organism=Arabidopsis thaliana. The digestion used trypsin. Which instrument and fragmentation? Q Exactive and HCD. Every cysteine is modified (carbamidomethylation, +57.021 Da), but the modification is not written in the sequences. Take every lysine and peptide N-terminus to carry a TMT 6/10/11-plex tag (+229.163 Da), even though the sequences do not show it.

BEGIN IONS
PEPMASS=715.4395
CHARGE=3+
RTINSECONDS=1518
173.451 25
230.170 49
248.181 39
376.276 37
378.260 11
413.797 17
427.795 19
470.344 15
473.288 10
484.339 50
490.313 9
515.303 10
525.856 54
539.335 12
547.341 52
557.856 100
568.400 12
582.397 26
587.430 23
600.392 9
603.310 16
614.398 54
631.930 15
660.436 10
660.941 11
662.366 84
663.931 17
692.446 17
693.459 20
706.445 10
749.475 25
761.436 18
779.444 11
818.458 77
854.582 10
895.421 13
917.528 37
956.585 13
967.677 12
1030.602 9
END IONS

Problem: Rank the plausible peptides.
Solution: {"KPAVIM(ox)IVGVN(deam)GGGK": 0.99}

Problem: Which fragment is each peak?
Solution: 376.276 is y1, 490.313 is y3, 547.341 is y4, 662.366 is y5, 761.436 is y6, 818.458 is y7, 917.528 is y8, 1030.602 is y9, 779.444 is y14++, 587.430 is b1, 378.260 is b3++, 854.582 is b4, 427.795 is b4++, 967.677 is b5, 484.339 is b5++, 557.856 is b6++, 614.398 is b7++, 663.931 is b8++, 692.446 is b9++, 473.288 is y3-NH3, 230.170 is whole tag

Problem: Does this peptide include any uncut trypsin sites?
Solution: Missed cleavages: none.

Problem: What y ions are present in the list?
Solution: y1, y3, y4, y5, y6, y7, y8, y9 and y14.

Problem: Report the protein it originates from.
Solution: Cell division protein FtsY homolog, chloroplastic (CPFTSY, O80842), residues 163 to 177; number of other genes with the same peptide: 2.